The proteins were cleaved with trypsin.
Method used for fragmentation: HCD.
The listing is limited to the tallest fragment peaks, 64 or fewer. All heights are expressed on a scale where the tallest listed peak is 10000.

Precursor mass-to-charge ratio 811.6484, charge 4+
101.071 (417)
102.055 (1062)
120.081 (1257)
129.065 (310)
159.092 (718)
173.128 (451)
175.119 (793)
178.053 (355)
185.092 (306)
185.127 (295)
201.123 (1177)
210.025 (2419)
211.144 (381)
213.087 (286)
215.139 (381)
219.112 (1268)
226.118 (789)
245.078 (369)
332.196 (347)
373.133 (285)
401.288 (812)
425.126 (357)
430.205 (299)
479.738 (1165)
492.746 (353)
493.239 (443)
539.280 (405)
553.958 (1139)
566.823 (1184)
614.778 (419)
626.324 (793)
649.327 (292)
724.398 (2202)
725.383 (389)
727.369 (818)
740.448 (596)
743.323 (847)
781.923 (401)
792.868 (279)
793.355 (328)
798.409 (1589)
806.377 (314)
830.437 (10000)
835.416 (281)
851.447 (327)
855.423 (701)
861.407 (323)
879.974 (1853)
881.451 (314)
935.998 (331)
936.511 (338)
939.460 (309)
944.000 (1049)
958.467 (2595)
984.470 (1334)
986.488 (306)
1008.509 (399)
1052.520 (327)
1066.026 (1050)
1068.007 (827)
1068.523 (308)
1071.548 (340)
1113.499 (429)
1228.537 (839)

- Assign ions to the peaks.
  175.119 = y1, 401.288 = y3, 332.196 = y5++, 566.823 = y9++, 724.398 = y12++, 781.923 = y13++, 830.437 = y14++, 553.958 = y14+++, 879.974 = y15++, 944.000 = y16++, 1008.509 = y17++, 1066.026 = y18++, 430.205 = b4, 626.324 = b6, 727.369 = b7, 798.409 = b8, 855.423 = b9, 984.470 = b10, 492.746 = b10++, 1113.499 = b11, 1228.537 = b12, 614.778 = b12++, 743.323 = b14++, 792.868 = b15++, 129.065 = int. AG, 173.128 = int. VT-CO, 185.092 = int. PD-CO, 201.123 = int. VT, 213.087 = int. PD, 245.078 = int. ED, 373.133 = int. DEQ, 101.071 = imm Q, 102.055 = imm E, 120.081 = imm F

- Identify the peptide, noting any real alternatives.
  SGERPVTAGEEDEQVPDSIDAREIFDLIR (99%)

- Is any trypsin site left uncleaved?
  Yes, 1: after R22.